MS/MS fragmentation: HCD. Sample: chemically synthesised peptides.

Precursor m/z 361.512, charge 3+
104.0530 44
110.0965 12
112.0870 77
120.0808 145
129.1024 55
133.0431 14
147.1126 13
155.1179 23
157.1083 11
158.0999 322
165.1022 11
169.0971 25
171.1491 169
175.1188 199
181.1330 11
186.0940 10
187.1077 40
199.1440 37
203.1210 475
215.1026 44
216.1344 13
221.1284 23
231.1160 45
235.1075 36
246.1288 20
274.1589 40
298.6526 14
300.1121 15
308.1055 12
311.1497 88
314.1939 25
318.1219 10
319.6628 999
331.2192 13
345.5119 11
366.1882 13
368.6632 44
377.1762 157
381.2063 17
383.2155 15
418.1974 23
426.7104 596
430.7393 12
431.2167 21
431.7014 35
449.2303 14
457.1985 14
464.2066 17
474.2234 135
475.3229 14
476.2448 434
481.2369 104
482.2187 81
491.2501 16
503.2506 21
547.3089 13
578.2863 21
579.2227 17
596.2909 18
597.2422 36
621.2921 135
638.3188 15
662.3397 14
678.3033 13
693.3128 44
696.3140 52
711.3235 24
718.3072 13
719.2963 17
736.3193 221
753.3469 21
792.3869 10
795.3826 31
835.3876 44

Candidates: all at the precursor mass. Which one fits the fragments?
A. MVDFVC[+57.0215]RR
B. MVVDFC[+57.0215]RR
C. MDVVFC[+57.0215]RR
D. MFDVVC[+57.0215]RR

The answer is B, MVVDFC[+57.0215]RR.

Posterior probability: 0.99
Labelled peaks: 104.0530 is imm(M) | 112.0870 is imm(R-NH3) | 120.0808 is imm(F) | 133.0431 is imm(C(cam)) | 157.1083 is y1-H2O | 171.1491 is int VV-CO | 175.1188 is y1 | 187.1077 is int VD-CO | 199.1440 is int VV | 203.1210 is a2 | 215.1026 is int VD | 231.1160 is b2 | 246.1288 is y3²⁺ | 308.1055 is int FC[+57.0215] | 311.1497 is y4-NH3²⁺ | 314.1939 is y2-NH3 | 319.6628 is y4²⁺ | 331.2192 is y2 | 368.6632 is y5-NH3²⁺ | 377.1762 is y5²⁺ | 418.1974 is y6-NH3²⁺ | 426.7104 is y6²⁺ | 464.2066 is int FC[+57.0215]R | 474.2234 is y3-NH3 | 476.2448 is y7²⁺ | 491.2501 is y3 | 621.2921 is y4-NH3 | 638.3188 is y4 | 736.3193 is y5-NH3 | 753.3469 is y5 | 835.3876 is y6-NH3